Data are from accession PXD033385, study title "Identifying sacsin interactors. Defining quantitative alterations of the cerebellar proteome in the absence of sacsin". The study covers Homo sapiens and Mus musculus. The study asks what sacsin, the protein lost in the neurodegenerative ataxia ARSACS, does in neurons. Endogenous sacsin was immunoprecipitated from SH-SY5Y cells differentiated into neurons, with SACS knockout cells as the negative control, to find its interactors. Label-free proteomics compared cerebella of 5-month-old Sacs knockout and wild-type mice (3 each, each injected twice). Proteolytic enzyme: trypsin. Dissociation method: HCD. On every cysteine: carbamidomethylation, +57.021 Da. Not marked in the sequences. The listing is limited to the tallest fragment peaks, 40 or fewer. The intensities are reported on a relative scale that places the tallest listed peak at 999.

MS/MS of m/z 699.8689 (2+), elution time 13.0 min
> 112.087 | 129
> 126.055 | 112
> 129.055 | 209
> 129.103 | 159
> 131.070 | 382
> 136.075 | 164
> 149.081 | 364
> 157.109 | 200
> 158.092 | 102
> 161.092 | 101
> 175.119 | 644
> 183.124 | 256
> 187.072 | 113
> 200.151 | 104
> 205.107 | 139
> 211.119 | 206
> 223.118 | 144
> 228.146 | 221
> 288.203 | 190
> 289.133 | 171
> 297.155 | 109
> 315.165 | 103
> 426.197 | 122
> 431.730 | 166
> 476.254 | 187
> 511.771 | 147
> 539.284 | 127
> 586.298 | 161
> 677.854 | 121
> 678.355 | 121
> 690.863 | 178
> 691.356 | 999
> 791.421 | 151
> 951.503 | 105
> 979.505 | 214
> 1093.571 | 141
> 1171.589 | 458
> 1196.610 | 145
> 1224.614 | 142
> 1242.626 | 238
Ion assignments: immonium R-NH3 (112.087), y1-H2O+ (157.109), y1-NH3+ (158.092), y1+ (175.119), a2+ (200.151), b2-NH3+ (211.119), b2+ (228.146), y2-NH3+ (289.133), b10-H2O++ (431.730), b11++ (476.254), b12++ (511.771), y13++ (586.298), precursor-H2O++ (690.863), precursor-NH3++ (691.356), b9-H2O+ (791.421), b11+ (951.503), b13+ (1093.571), y13+ (1171.589), b14+ (1224.614), y14+ (1242.626)
What it could be: {"RAPGPATASAAAAMR": "90%"}
Modifications: none | Formula: C57H99N21O18S | Calculated mass: 1397.7198 Da | Error: +2.5 ppm | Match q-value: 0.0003 | Protein: Kinesin-like protein KIF7 (KIF7, Q2M1P5)